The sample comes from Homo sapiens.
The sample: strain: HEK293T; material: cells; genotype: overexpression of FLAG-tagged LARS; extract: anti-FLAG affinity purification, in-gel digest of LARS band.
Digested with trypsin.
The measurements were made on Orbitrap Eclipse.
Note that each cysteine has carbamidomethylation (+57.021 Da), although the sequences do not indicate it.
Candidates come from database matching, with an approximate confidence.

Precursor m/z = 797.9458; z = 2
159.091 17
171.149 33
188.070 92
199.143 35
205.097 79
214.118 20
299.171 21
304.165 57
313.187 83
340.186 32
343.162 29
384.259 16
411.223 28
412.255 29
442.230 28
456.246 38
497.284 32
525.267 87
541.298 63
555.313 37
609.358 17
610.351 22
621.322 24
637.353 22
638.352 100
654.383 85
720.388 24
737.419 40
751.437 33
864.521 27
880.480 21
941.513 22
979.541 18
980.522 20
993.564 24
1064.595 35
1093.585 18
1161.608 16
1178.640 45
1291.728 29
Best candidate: VVNVELPIEANLVW
Confidence: 0.99
PTMs: none
Chemical formula: C75H119N17O21
Theoretical neutral mass: 1593.8766 Da
Matched intensity: 76%
Backbone bonds with an ion: 12 of 13
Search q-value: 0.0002
Precursor neutral mass: 1593.877 Da
Peptide ends: one end was not made by the enzyme
Order not shown by the fragments: none
Annotated peaks:
- 159.09: immonium W
- 171.15: a2
- 199.14: b2
- 205.10: y1
- 214.12: internal-VN
- 299.17: internal-ANL
- 304.17: y2
- 313.19: b3
- 340.19: internal-ELP
- 343.16: internal-NVE
- 384.26: a4
- 411.22: internal-PIEA
- 412.26: b4
- 442.23: internal-VNVE
- 456.25: internal-NVEL
- 525.27: internal-PIEAN
- 541.30: b5
- 637.35: b6-NH3
- 638.35: internal-PIEANL
- 654.38: b6
- 751.44: b7
- 864.52: b8
- 941.51: y8
- 993.56: b9
- 1064.60: b10
- 1161.61: b11-NH3
- 1178.64: b11
- 1291.73: b12